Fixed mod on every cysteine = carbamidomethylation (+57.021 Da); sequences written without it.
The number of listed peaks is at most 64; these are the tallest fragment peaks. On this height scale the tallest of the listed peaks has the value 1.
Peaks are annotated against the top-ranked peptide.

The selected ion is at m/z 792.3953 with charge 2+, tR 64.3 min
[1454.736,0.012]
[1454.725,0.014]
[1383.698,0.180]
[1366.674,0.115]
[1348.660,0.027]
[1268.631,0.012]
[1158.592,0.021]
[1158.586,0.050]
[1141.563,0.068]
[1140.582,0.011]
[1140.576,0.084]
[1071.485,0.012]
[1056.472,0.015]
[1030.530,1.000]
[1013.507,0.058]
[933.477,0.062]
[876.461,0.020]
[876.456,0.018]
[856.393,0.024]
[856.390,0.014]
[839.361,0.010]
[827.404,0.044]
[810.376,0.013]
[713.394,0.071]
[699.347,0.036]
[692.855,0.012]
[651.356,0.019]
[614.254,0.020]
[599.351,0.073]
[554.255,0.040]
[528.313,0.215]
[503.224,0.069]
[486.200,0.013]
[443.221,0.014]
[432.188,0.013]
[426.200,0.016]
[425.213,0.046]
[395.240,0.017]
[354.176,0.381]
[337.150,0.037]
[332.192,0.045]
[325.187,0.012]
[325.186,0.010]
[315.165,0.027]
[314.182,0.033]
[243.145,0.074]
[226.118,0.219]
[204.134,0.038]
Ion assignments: 204.134 y2 +GK, 332.192 y3 +Q, 528.313 y5 +PV, 599.351 y6 +A, 713.394 y7 +N, 876.456 y8 +Y, 933.477 y9 +G, 1030.530 y10 +P, 1158.592 y11 +Q, 1383.698 y13 +PQ, 1454.736 y14 +A, 426.200 b4, 554.255 b5 +Q, 1056.472 b10, 314.182 y3-H2O, 315.165 y3-NH3, 1013.507 y10-NH3, 1141.563 y11-NH3, 1366.674 y13-NH3, 226.118 int(PQ), 325.187 int(PVQ), 354.176 int(PQQ), 425.213 int(APQQ), 432.188 int(PGYN), 503.224 int(PGYNA)
Peptide matches:
1. [+42.0106]-SAPQQPGYNAPVQGK | firm
Chemical formula: C69H106N20O23; Precursor mass error: +1.3 ppm; Backbone bonds with an ion: 11 of 14

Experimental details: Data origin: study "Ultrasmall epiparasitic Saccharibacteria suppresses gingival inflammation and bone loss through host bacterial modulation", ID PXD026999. Material from Schaalia odontolytica was analysed. Experimental condition: material: cell wall; medium: brain heart infusion (BHI) broth; time: 24 h growth; extract: mutanolysin-released cell wall proteins. Protein digestion was performed with trypsin. Measurements were performed with Orbitrap Fusion as the instrument.